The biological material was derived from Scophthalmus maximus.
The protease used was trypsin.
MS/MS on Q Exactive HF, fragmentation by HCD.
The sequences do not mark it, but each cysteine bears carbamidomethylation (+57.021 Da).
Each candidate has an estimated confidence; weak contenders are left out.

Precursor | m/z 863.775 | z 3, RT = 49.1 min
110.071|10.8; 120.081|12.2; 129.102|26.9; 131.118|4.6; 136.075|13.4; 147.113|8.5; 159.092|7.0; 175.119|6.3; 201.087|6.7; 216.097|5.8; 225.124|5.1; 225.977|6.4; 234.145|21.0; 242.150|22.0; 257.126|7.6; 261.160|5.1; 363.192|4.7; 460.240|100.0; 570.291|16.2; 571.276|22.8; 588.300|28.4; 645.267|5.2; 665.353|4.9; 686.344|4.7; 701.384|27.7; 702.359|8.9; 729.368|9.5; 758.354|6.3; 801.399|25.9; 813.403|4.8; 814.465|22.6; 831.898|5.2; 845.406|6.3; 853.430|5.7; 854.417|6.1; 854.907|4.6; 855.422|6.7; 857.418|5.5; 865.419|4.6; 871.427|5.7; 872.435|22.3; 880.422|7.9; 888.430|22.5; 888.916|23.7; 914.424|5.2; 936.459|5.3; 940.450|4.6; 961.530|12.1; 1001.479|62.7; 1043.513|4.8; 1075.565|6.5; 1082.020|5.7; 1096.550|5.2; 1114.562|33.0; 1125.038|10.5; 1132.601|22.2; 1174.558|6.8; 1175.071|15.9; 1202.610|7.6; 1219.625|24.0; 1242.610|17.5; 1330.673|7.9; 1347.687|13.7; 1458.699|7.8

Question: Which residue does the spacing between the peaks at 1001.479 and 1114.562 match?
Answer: The gap amounts to 113.083; the matching residue is leucine or isoleucine (L/I) at residue mass 113.084.

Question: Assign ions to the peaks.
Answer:
147.113	y1 +K
234.145	y2 +S
363.192	y3 +E
460.240	y4 +P
588.300	y5 +Q
701.384	y6 +I
814.465	y7 +L
961.530	y8 +F
1075.565	y9 +N
1132.601	y10 +G
1219.625	y11 +S
1347.687	y12 +Q
1174.558	y21++
801.399	b7
872.435	b8 +A
1001.479	b9 +E
1114.562	b10 +I
1242.610	b11 +Q
729.368	b13++ +QS
888.430	b16++ +GNF
129.102	y1-H2O
570.291	y5-H2O
571.276	y5-NH3
1202.610	y11-NH3
1330.673	y12-NH3
665.353	y12-H2O++
854.417	b8-H2O
1096.550	b10-H2O
936.459	b17-NH3++
201.087	int(AE)
216.097	int(QS)
242.150	int(IQ)
257.126	int(QQ)
261.160	int(FL)
120.081	imm F
855.422	b8-H2O 13C

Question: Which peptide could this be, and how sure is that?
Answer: {"KISEDEVAEIQQSGNFLIQPESK": "99%"}

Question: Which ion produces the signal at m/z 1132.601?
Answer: mz=1132.601; ion=y10; description=the last 10 residues (GNFLIQPESK), charge 1+